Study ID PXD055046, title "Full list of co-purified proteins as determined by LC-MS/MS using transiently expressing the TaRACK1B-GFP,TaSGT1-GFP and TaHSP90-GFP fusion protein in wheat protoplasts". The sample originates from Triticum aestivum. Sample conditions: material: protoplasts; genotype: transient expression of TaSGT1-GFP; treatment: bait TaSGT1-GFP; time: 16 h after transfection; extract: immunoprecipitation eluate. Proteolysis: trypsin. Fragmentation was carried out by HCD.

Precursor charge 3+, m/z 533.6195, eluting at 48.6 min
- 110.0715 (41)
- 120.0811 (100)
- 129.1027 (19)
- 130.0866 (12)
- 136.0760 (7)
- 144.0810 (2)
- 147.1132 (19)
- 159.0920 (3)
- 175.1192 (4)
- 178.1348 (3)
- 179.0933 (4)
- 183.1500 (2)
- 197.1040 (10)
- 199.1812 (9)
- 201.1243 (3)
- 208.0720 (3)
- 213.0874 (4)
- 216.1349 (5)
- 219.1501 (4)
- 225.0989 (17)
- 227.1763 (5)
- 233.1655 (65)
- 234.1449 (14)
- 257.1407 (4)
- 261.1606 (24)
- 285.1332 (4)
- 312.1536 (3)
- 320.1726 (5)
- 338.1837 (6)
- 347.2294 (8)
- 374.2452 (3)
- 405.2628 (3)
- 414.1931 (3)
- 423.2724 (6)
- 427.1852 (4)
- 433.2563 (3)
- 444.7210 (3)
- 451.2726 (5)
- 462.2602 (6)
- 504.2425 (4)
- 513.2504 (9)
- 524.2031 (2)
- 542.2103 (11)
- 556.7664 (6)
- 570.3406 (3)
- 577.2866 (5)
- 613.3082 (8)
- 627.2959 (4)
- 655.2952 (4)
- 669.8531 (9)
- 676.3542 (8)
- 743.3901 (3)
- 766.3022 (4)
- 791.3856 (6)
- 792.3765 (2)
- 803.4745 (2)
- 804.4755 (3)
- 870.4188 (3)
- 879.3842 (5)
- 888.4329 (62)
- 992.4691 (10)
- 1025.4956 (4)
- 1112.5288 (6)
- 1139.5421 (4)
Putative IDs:
  LFLLSHPDVDDLSK [99%]
Molecular formula: C73H115N17O23
Calculated monoisotopic mass: 1597.8352 Da
Share of listed intensity explained: 84%
Bond coverage: 13 of 13
Stretches of unproven order: none
Fragment annotation: 120.0811 -> F immonium, 233.1655 -> a2+, 888.4329 -> y8+, 110.0715 -> H immonium, 261.1606 -> b2+, 129.1027 -> y1-H2O+, 147.1132 -> y1+, 225.0989 -> int. SH, 234.1449 -> y2+, 130.0866 -> y1-NH3+, 542.2103 -> int. PDVDD, 197.1040 -> int. SH-CO, 513.2504 -> y9++, 199.1812 -> int. LL-CO, 669.8531 -> y12++, 347.2294 -> y3+, 676.3542 -> y6+, 613.3082 -> y11++, 556.7664 -> y10++, 1112.5288 -> y10+, 338.1837 -> int. LSH, 791.3856 -> y7+, 462.2602 -> y4+, 216.1349 -> y2-H2O+, 320.1726 -> int. LSH-H2O, 227.1763 -> int. LL, 577.2866 -> y5+, 1025.4956 -> y9+, 213.0874 -> int. PD, 504.2425 -> y9-H2O++, 655.2952 -> int. PDVDDL, 427.1852 -> int. PDVD, 743.3901 -> y13++, 444.7210 -> y8++, 870.4188 -> y8-H2O+, 201.1243 -> int. LS, 374.2452 -> b3+